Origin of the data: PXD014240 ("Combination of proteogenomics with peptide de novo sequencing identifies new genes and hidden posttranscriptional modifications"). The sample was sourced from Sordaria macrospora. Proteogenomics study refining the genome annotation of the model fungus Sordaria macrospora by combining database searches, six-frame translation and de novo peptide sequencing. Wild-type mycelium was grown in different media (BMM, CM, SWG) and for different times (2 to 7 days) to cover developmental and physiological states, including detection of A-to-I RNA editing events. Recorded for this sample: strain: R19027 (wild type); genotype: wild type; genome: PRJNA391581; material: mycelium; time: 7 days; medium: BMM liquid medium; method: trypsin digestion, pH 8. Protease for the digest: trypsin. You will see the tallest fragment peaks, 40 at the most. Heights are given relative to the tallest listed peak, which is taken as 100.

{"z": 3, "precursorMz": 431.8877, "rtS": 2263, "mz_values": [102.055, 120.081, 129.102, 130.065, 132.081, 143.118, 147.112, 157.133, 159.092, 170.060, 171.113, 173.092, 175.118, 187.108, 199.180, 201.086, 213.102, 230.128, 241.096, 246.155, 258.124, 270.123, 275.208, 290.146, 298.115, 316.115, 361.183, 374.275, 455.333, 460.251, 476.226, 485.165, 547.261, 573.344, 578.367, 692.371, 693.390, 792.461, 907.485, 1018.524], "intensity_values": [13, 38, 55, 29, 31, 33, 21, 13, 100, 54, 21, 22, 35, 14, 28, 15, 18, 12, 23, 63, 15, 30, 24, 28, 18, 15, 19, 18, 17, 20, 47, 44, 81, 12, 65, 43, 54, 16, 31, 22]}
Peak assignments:
imm(W) 159.092
y5 578.367
y1-H2O 129.102
y6 693.390
imm(F) 120.081
y8 907.485
y2 275.208
y9-H2O 1018.524
y1 147.112
y3 374.275
y7 792.461
int AED 316.115
b2 258.124
imm(E) 102.055
a2 230.128
Possible identities:
#1 WAEDVDGFVKK - 99%
Modified residues: none
Molecular formula: C60H88N14O18
Bonds covered: 8 of 10
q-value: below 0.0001
Source protein: Lethal giant larvae (Lgl)-like C-terminal domain-containing protein (SMACR_08603, A0A8S8ZWF4)
Protein positions: 974-984
Stretches of unproven order: W1-A2, G7-F8